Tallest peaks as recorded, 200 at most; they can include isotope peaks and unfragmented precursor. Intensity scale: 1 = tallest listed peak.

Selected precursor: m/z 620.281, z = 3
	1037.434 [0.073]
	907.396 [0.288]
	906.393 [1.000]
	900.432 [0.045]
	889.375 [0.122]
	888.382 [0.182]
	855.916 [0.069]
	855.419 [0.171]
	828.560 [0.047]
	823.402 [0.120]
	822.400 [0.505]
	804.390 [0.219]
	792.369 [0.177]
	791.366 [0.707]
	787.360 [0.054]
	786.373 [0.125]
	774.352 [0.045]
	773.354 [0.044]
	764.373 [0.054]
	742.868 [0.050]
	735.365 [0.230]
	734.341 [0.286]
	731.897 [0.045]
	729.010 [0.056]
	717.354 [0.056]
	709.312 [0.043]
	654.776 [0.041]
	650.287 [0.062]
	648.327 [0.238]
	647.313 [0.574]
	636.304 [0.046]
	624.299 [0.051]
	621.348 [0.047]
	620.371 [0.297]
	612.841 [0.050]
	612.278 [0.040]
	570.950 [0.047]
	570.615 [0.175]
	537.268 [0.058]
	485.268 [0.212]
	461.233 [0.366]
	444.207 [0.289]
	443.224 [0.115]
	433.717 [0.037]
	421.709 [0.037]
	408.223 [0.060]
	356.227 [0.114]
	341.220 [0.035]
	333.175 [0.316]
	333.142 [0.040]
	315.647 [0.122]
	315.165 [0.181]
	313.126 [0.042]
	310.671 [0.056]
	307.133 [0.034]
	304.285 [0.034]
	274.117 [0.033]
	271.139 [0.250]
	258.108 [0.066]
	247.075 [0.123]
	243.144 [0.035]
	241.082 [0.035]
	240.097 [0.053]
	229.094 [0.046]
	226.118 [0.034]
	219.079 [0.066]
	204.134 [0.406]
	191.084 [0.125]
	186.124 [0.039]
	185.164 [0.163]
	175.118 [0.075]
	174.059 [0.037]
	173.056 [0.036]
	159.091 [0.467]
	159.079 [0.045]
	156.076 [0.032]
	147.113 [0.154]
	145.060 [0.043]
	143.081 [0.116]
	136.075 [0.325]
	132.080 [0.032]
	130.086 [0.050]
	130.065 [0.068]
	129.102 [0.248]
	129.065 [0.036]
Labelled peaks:
147.113  y1
204.134  y2
333.175  y3
461.233  y4
647.313  y5
734.341  y6
791.366  y7
906.393  y8
1037.434  y9
356.227  b2
485.268  b3
648.327  b4
735.365  b5
822.400  b6
129.102  y1-H2O
130.086  y1-NH3
186.124  y2-H2O
315.165  y3-H2O
443.224  y4-H2O
444.207  y4-NH3
315.647  y5-NH3++
773.354  y7-H2O
888.382  y8-H2O
717.354  b5-H2O
804.390  b6-H2O
145.060  internal GS
173.056  internal DG
191.084  internal SM-CO
219.079  internal SM
240.097  internal QE-H2O
247.075  internal MD
258.108  internal QE
274.117  internal SW
136.075  immonium Y
159.091  immonium W
792.369  y7 iso1
823.402  b6 iso1
907.396  y8 iso1
Plausible peptides: {"LK[GG]EYSSMDGSWQEGK": "near certain"}
Formula: C79H119N21O29S | Monoisotopic mass: 1857.8203 Da | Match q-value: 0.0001 | Source protein: Sphingosine-1-phosphate lyase 1 (Sgpl1, Q8R0X7) | Observed mass: 1857.821 Da | Residues the ladder does not order: L1-K2

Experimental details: The sample analysed here came from Mus musculus. Urea lysis, DTT reduction, iodoacetamide alkylation, trypsin digestion, C18 desalting, K-ε-GG antibody enrichment (PTMScan); nanoLC on 30 cm C18 column, Q Exactive Plus data-dependent top 10, positive mode. The sample: material: macrophages; treatment: vehicle (PBS); extract: K-ε-GG ubiquitin remnant peptide enrichment. The digest was prepared with trypsin. Fragmentation technique: HCD.